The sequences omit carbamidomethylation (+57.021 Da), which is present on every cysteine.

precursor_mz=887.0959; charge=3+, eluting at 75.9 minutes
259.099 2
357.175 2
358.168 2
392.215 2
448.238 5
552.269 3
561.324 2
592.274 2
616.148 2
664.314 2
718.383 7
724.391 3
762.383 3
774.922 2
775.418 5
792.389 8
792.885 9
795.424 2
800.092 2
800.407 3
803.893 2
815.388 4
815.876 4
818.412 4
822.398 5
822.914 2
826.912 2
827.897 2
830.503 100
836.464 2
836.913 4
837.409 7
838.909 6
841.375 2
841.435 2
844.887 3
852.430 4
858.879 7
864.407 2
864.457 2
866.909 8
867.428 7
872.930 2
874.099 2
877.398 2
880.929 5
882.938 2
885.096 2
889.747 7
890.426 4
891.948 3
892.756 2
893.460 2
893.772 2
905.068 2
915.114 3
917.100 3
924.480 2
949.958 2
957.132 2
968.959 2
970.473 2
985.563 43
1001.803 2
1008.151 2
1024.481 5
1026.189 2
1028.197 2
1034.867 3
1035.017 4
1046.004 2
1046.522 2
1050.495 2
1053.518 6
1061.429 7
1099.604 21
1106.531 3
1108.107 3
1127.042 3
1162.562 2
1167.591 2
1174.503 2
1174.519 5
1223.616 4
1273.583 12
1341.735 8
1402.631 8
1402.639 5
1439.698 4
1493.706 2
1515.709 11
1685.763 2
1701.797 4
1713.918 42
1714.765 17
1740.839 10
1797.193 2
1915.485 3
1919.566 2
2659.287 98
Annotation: 259.099 -> b_3; 358.168 -> b_4; 448.238 -> y_4; 561.324 -> y_5; 592.274 -> b_6; 724.391 -> y_6; 762.383 -> b_8; 795.424 -> y_7; 818.412 -> y_15++; 877.398 -> b_9; 882.938 -> y_16-H2O++; 891.948 -> y_16++; 924.480 -> y_8; 1024.481 -> b_10; 1053.518 -> y_9; 1223.616 -> y_11; 1439.698 -> y_13; 1493.706 -> b_15; 2659.287 -> p
Putative peptide: SGNVAYAVDFPVSEGIEEAYISVDK
Certainty: fairly high, 90%
Alternatives: none close
Mods: none
Elemental formula: C119H179N27O42
Bonds covered: 15 of 24
Protein's organism: Cuniculiplasma divulgatum
Measured neutral mass: 2658.266 Da

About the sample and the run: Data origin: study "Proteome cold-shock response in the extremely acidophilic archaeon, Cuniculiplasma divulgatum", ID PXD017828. organism=Cuniculiplasma divulgatum. Conditions of this sample: strain: S5 (JCM 30642T); material: cells; medium: modified DSMZ medium 88. The proteins had been digested by trypsin.